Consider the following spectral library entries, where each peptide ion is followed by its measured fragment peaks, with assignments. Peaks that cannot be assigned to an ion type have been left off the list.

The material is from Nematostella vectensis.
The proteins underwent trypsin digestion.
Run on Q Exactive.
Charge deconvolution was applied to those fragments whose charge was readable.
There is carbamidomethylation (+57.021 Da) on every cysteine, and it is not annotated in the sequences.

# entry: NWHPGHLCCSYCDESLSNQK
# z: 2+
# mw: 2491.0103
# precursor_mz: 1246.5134
peak  mz  Abund  ion
1  202.081  3  int(SN)
2  235.119  11  int(HP)
3  257.159  5  y2-H2O+
4  258.144  6  y2-NH3+
5  273.134  3  a2+
6  275.171  4  y2+
7  292.140  7  int(HPG)
8  372.187  5  y3-NH3+
9  389.215  6  y3+
10  420.176  21  b3-H2O+
11  421.164  5  b3-NH3+
12  438.188  49  b3+
13  459.219  4  y4-NH3+
14  476.246  23  y4+
15  589.331  6  y5+
16  676.362  13  y6+
17  729.320  5  b6+
18  805.402  12  y7+
19  842.411  5  b7+
20  943.342  10  b15-H2O++
21  1018.911  4  y17-H2O++
22  1080.457  5  y9+
23  1096.442  17  y18++
24  1237.519  5  precursor-H2O++
25  1238.004  21  precursor-NH3++
26  1412.556  3  b11+
27  1572.610  4  b12+
28  1650.603  4  y13+
29  1687.621  11  b13+
30  1763.699  6  y14+
31  2037.812  15  y17-NH3+
32  2054.835  100  y17+
33  2173.870  11  y18-H2O+
ID confidence: 0.99

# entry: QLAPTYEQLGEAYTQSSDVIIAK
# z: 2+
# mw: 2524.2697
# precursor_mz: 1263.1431
peak  mz  Abund  ion
1  214.155  25  a2+
2  218.150  49  y2+
3  242.150  44  b2+
4  295.176  12  b3-H2O+
5  296.160  12  b3-NH3+
6  313.186  61  b3+
7  331.233  79  y3+
8  362.171  12  int(PTY)
9  421.172  11  int(YEQ)
10  444.319  43  y4+
11  491.214  76  int(PTYE)
12  494.262  14  b5-NH3+
13  543.385  18  y5+
14  619.273  89  int(PTYEQ)
15  732.353  44  int(PTYEQL)
16  803.390  33  b7+
17  832.476  53  y8+
18  1027.505  23  b9-NH3+
19  1044.534  14  b9+
20  1061.584  95  y10+
21  1098.523  11  y20-NH3++
22  1107.057  43  y20++
23  1224.649  94  y11+
24  1295.674  100  y12+
25  1424.722  13  y13+
26  1464.716  13  b13+
27  1481.752  91  y14+
28  1594.828  99  y15+
29  1705.840  13  y16-NH3+
30  1722.898  15  y16+
31  1851.942  54  y17+
32  2284.142  33  y21+
ID confidence: 0.99

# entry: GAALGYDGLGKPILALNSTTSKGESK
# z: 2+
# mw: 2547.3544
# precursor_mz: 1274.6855
peak  mz  Abund  ion
1  200.103  56  b3+
2  216.134  16  y2-H2O+
3  234.145  20  y2+
4  370.209  22  b5+
5  420.208  92  y4+
6  449.204  25  int(LGYD)
7  515.267  14  b6-H2O+
8  548.304  50  y5+
9  635.337  67  y6+
10  648.301  41  b7+
11  687.309  20  b8-H2O+
12  705.321  31  b8+
13  736.382  41  y7+
14  800.395  20  b9-H2O+
15  818.407  65  b9+
16  924.464  96  y9+
17  1003.520  58  b11+
18  1151.589  60  y11+
19  1202.133  26  y24-NH3++
20  1222.629  100  y12+
21  1326.739  24  b14+
22  1335.713  23  y13+
23  1510.859  10  b16+
24  1528.831  45  y15-NH3+
25  1901.082  45  y19+
ID confidence: 0.99

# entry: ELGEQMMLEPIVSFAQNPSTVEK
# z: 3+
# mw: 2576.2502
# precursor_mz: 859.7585
peak  mz  Abund  ion
1  183.149  31  int(PI-CO)
2  187.071  12  int(GE)
3  201.123  4  int(TV)
4  207.113  13  int(SF-CO)
5  211.144  21  int(PI)
6  215.139  8  a2+
7  225.122  3  b2-H2O+
8  227.102  4  int(EP)
9  235.109  11  int(SF)
10  243.109  5  int(QN)
11  243.134  10  b2+
12  258.145  12  y2-H2O+
13  276.155  13  y2+
14  297.118  8  int(GEQ-H2O)
15  310.213  10  int(PIV)
16  314.145  4  int(AQN)
17  315.129  9  int(GEQ)
18  340.186  5  int(LEP)
19  374.175  4  int(MLE)
20  375.224  6  y3+
21  385.208  5  int(PSTV)
22  397.244  5  int(PIVS)
23  411.189  5  b4-H2O+
24  428.213  6  int(LGEQ)
25  476.272  10  y4+
26  514.249  9  int(PSTVE)
27  539.246  15  b5-H2O+
28  557.258  6  b5+
29  563.303  5  y5+
30  660.357  100  y6+
31  670.285  30  b6-H2O+
32  688.297  14  b6+
33  774.400  57  y7+
34  801.324  19  b7-H2O+
35  819.335  27  b7+
36  884.443  6  y8-H2O+
37  885.430  29  y8-NH3+
38  902.456  48  y8+
39  914.413  17  b8-H2O+
40  932.419  29  b8+
41  973.492  71  y9+
42  1043.448  19  b9-H2O+
43  1061.463  83  b9+
44  1120.563  28  y10+
45  1190.575  7  y11-NH3+
46  1207.595  74  y11+
47  1271.605  21  b11+
48  1306.661  34  y12+
49  1516.794  8  y14+
ID confidence: 0.99